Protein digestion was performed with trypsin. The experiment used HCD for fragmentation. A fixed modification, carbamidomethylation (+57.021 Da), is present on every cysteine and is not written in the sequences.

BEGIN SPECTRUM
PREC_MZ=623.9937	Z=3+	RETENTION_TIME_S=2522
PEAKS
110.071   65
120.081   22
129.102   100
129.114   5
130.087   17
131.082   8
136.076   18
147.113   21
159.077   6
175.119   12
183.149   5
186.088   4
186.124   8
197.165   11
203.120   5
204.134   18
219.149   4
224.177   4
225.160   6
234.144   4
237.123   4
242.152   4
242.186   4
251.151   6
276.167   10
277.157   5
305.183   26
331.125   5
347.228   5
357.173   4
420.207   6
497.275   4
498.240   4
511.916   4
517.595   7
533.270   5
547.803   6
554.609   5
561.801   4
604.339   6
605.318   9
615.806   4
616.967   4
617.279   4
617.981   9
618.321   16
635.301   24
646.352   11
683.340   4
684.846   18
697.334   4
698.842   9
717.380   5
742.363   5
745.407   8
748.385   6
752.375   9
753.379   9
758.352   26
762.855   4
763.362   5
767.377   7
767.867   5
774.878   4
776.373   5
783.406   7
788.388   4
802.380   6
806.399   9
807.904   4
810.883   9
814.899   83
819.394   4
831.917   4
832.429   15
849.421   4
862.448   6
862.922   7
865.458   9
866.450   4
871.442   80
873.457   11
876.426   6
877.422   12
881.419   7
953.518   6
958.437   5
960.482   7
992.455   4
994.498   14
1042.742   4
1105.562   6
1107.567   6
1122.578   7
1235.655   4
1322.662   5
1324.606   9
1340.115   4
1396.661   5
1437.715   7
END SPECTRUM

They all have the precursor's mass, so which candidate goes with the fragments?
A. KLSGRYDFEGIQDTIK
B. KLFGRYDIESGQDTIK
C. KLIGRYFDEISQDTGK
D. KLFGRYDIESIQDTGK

C
Matched fragment ions of the b and y series: 6 for A, 12 for B, 17 for C and 15 for D.

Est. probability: 99%
Identified fragments: imm. F (120.081), y1-H2O (129.102), imm. R (129.114), y1-NH3 (130.087), TG-CO internal (131.082), imm. Y (136.076), y1 (147.113), TG internal (159.077), y2-H2O (186.124), y2 (204.134), b2-H2O (224.177), b2-NH3 (225.160), b2 (242.186), y3 (305.183), SQD internal (331.125), y4 (420.207), b8^2 (497.275), b9^2 (561.801), y6-H2O (617.279), prec-NH3^3 (618.321), y6 (635.301), b12-NH3^2 (717.380), y7 (748.385), y13^2 (758.352), b13-NH3^2 (774.878), b13^2 (783.406), y14^2 (814.899), b15^2 (862.448), y15-NH3^2 (862.922), y15^2 (871.442), y8 (877.422), y9 (992.455), b9-NH3 (1105.562), b9 (1122.578)